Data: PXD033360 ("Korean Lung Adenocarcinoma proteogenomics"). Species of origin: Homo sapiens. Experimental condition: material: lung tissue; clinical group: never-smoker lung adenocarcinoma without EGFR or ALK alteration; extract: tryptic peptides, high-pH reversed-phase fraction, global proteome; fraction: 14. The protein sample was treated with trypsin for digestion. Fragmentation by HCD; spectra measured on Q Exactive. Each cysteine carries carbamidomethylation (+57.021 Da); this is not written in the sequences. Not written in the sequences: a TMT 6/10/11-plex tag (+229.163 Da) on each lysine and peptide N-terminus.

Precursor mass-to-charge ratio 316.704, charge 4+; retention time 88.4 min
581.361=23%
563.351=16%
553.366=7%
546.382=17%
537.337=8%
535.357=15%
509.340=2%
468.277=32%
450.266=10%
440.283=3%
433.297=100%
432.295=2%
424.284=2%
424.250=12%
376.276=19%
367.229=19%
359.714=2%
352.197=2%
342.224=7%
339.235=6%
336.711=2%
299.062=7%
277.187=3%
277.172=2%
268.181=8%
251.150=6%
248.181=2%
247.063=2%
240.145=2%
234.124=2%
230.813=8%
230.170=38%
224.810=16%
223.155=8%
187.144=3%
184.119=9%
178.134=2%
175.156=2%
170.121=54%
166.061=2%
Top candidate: HTIHIGK
How sure: 99%
Alternative assignments: none
Chemical formula: C52[13C]8H100N14[15N]2O13
Backbone bonds with an ion: 6 of 6
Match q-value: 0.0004
Protein match: Cdc42 effector protein 3 (CDC42EP3, Q9UKI2)
Location: 40-46
Taxon: Homo sapiens
Order not shown by the fragments: none
What each peak is:
581.361=23% (b3)
563.351=16% (b3-H2O)
553.366=7% (a3)
546.382=17% (y3)
537.337=8% (unknown)
535.357=15% (unknown)
509.340=2% (unknown)
468.277=32% (b2)
450.266=10% (b2-H2O)
440.283=3% (a2)
433.297=100% (y2)
432.295=2% (unknown)
424.284=2% (unknown)
424.250=12% (unknown)
376.276=19% (y1)
367.229=19% (b1)
359.714=2% (b4^2)
352.197=2% (int. TIH)
342.224=7% (y4^2)
339.235=6% (a1)
336.711=2% (unknown)
299.062=7% (unknown)
277.187=3% (unknown)
277.172=2% (unknown)
268.181=8% (unknown)
251.150=6% (int. IH)
248.181=2% (unknown)
247.063=2% (unknown)
240.145=2% (b4^3)
234.124=2% (unknown)
230.813=8% (unknown)
230.170=38% (tag ion)
224.810=16% (unknown)
223.155=8% (int. IH-CO)
187.144=3% (unknown)
184.119=9% (b1^2)
178.134=2% (unknown)
175.156=2% (unknown)
170.121=54% (unknown)
166.061=2% (unknown)